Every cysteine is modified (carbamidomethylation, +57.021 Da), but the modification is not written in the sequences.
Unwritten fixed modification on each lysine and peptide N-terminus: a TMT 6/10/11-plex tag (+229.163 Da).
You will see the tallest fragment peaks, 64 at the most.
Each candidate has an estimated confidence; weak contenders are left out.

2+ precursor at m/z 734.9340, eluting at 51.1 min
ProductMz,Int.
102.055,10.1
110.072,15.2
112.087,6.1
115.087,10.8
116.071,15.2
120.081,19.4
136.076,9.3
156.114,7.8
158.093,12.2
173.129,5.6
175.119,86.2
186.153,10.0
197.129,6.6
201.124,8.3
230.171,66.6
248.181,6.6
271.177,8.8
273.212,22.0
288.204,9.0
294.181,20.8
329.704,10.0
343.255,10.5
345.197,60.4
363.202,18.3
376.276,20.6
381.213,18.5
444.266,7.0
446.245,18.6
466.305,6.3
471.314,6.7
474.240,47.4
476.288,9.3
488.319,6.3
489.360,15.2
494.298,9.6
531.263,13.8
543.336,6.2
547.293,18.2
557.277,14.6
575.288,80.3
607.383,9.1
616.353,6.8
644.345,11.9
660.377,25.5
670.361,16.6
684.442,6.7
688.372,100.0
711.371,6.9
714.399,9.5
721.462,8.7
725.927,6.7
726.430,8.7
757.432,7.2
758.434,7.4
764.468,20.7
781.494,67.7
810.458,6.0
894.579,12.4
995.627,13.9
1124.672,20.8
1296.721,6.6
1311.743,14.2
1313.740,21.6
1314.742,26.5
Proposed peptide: DETIPPVSLLR, very strong, 99%
PTMs: only the fixed ones
Molecular formula: C63[13C]4H114N15[15N]O20
Theoretical neutral mass: 1467.8500 Da
Precursor error: +2.4 ppm
Bond coverage: 8 of 10
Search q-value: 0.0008
Protein: Acyl-coenzyme A thioesterase 2, mitochondrial (Acot2, Q9QYR9)
Location: 310-320
Observed mass: 1467.853 Da
Order taken from the database: P6-V7, S8-L9
Peak identities: 175.119 [y1], 288.204 [y2], 488.319 [y4], 684.442 [y6], 781.494 [y7], 894.579 [y8], 995.627 [y9], 1124.672 [y10], 345.197 [b1], 474.240 [b2], 575.288 [b3], 688.372 [b4], 158.093 [y1-NH3], 271.177 [y2-NH3], 764.468 [y7-NH3], 557.277 [b3-H2O], 670.361 [b4-H2O], 446.245 [a2], 547.293 [a3], 660.377 [a4], 725.927 [p-H2O 2+], 173.129 [int. SL-CO], 197.129 [int. PV], 201.124 [int. SL], 294.181 [int. PPV], 381.213 [int. PPVS], 494.298 [int. PPVSL], 607.383 [int. PPVSLL], 102.055 [imm. E], 112.087 [imm. R-NH3], 230.171 [intact tag], 726.430 [p-H2O 2+ M+1]

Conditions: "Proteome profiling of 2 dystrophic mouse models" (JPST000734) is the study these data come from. The sample was sourced from Mus musculus. The sample: strain: C57BL/6 background; material: tibialis anterior muscle; health: mixed: healthy and Duchenne muscular dystrophy models; time: 80 weeks of age; multiplexed genotypes: wild type, mdx, mdx52 (3 mice each); fraction: IEF fraction 30. Cleaved with trypsin. Precursors were fragmented using HCD; instrument: Q Exactive.